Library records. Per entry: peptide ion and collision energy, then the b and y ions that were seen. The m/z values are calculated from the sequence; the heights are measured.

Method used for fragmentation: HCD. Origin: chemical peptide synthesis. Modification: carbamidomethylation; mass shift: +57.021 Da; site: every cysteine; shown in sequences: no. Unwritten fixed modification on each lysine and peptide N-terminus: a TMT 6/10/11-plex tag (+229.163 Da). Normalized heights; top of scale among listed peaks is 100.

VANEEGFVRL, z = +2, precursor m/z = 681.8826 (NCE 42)
m/z 132.102 intensiteit 4 [y1]
m/z 288.203 intensiteit 19 [y2]
m/z 329.239 intensiteit 100 [b1]
m/z 387.271 intensiteit 8 [y3]
m/z 400.276 intensiteit 41 [b2]
m/z 514.319 intensiteit 34 [b3]
m/z 534.340 intensiteit 3 [y4]
m/z 591.361 intensiteit 41 [y5]
m/z 643.361 intensiteit 42 [b4]
m/z 720.404 intensiteit 18 [y6]
m/z 772.404 intensiteit 23 [b5]
m/z 829.425 intensiteit 65 [b6]
m/z 849.446 intensiteit 4 [y7]
m/z 963.489 intensiteit 7 [y8]
m/z 976.494 intensiteit 24 [b7]
m/z 1034.526 intensiteit 24 [y9]
m/z 1075.562 intensiteit 8 [b8]

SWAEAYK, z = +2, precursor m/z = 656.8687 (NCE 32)
m/z 317.202 intensiteit 100 [b1]
m/z 376.276 intensiteit 76 [y1]
m/z 503.282 intensiteit 61 [b2]
m/z 539.339 intensiteit 66 [y2]
m/z 574.319 intensiteit 54 [b3]
m/z 610.376 intensiteit 94 [y3]
m/z 703.361 intensiteit 97 [b4]
m/z 739.419 intensiteit 58 [y4]
m/z 774.398 intensiteit 67 [b5]
m/z 810.456 intensiteit 76 [y5]
m/z 937.462 intensiteit 35 [b6]
m/z 996.535 intensiteit 59 [y6]

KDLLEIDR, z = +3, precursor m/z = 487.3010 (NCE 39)
m/z 175.119 intensiteit 94 [y1]
m/z 290.146 intensiteit 4 [y2]
m/z 294.218 intensiteit 5 [b1++]
m/z 351.731 intensiteit 100 [b2++]
m/z 403.230 intensiteit 15 [y3]
m/z 408.273 intensiteit 28 [b3++]
m/z 464.815 intensiteit 28 [b4++]
m/z 529.337 intensiteit 61 [b5++]
m/z 532.273 intensiteit 7 [y4]
m/z 585.879 intensiteit 7 [b6++]
m/z 643.392 intensiteit 38 [b7++]
m/z 645.357 intensiteit 7 [y5]
m/z 702.455 intensiteit 2 [b2]
m/z 758.441 intensiteit 16 [y6]
m/z 873.468 intensiteit 4 [y7]
m/z 1057.666 intensiteit 1 [b5]

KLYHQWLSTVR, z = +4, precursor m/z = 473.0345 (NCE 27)
m/z 175.119 intensiteit 9 [y1]
m/z 274.187 intensiteit 2 [y2]
m/z 294.218 intensiteit 2 [b1++]
m/z 334.216 intensiteit 6 [b4+++]
m/z 350.760 intensiteit 3 [b2++]
m/z 375.235 intensiteit 7 [y3]
m/z 376.903 intensiteit 51 [b5+++]
m/z 381.219 intensiteit 1 [y6++]
m/z 432.291 intensiteit 26 [b3++]
m/z 438.929 intensiteit 29 [b6+++]
m/z 445.248 intensiteit 3 [y7++]
m/z 462.267 intensiteit 65 [y4]
m/z 476.624 intensiteit 14 [b7+++]
m/z 500.821 intensiteit 100 [b4++]
m/z 505.634 intensiteit 1 [b8+++]
m/z 564.850 intensiteit 54 [b5++]
m/z 572.340 intensiteit 2 [b10+++]
m/z 575.351 intensiteit 52 [y5]
m/z 657.890 intensiteit 6 [b6++]
m/z 761.430 intensiteit 27 [y6]
m/z 863.576 intensiteit 2 [b3]
m/z 889.489 intensiteit 2 [y7]

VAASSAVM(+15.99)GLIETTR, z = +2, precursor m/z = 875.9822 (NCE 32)
m/z 175.119 intensiteit 45 [y1]
m/z 276.167 intensiteit 8 [y2]
m/z 329.239 intensiteit 100 [b1]
m/z 377.214 intensiteit 32 [y3]
m/z 400.276 intensiteit 82 [b2]
m/z 471.313 intensiteit 49 [b3]
m/z 506.257 intensiteit 12 [y4]
m/z 558.345 intensiteit 31 [b4]
m/z 645.377 intensiteit 21 [b5]
m/z 716.414 intensiteit 39 [b6]
m/z 732.425 intensiteit 4 [y6]
m/z 789.446 intensiteit 23 [y7]
m/z 815.482 intensiteit 40 [b7]
m/z 936.482 intensiteit 9 [y8]
m/z 962.518 intensiteit 9 [b8]
m/z 1019.539 intensiteit 7 [b9]
m/z 1035.550 intensiteit 8 [y9]
m/z 1106.587 intensiteit 6 [y10]
m/z 1132.623 intensiteit 13 [b10]
m/z 1193.620 intensiteit 10 [y11]
m/z 1245.707 intensiteit 9 [b11]
m/z 1280.651 intensiteit 19 [y12]
m/z 1351.689 intensiteit 24 [y13]
m/z 1374.750 intensiteit 10 [b12]
m/z 1422.726 intensiteit 33 [y14]
m/z 1475.798 intensiteit 2 [b13]
m/z 1576.845 intensiteit 7 [b14]